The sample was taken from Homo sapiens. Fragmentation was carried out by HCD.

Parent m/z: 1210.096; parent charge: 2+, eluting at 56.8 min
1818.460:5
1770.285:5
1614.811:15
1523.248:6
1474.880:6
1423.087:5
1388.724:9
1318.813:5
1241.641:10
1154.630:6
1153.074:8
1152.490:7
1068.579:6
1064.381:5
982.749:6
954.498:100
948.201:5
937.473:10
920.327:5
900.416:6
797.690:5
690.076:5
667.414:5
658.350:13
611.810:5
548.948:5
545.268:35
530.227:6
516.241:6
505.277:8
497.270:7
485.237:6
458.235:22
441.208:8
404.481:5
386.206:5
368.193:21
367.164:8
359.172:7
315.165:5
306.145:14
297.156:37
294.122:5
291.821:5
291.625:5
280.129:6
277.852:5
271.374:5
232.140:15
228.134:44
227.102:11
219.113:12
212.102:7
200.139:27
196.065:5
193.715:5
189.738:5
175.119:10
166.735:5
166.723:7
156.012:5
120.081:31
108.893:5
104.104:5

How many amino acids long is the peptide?
A total of 23 residues.

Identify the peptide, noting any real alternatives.
NLSAFASNPEFSSIPAQISPEGR
Est. probability: 99%

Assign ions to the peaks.
954.50 → y9+
228.13 → b2+
297.16 → b3-H2O+
545.27 → y5+
120.08 → immonium F
200.14 → a2+
458.24 → y4+
368.19 → b4-H2O+
1614.81 → y15+
232.14 → y2+
306.15 → internal-SAF
658.35 → y6+
219.11 → internal-AF
227.10 → internal-PE
1241.64 → y12+
175.12 → y1+
937.47 → y9-NH3+
1388.72 → y13+
1153.07 → y22++
441.21 → y4-NH3+
212.10 → internal-NP
497.27 → internal-PAQIS
516.24 → b5-NH3+
386.21 → b4+
315.17 → b3+

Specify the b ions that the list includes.
b2, b3 and b4.

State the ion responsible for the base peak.
Peak m/z 954.498 -> y9+: the last 9 residues (PAQISPEGR), charge 1+.

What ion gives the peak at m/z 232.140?
The m/z 232.140 peak is y2+, meaning the last 2 residues (GR), charge 1+.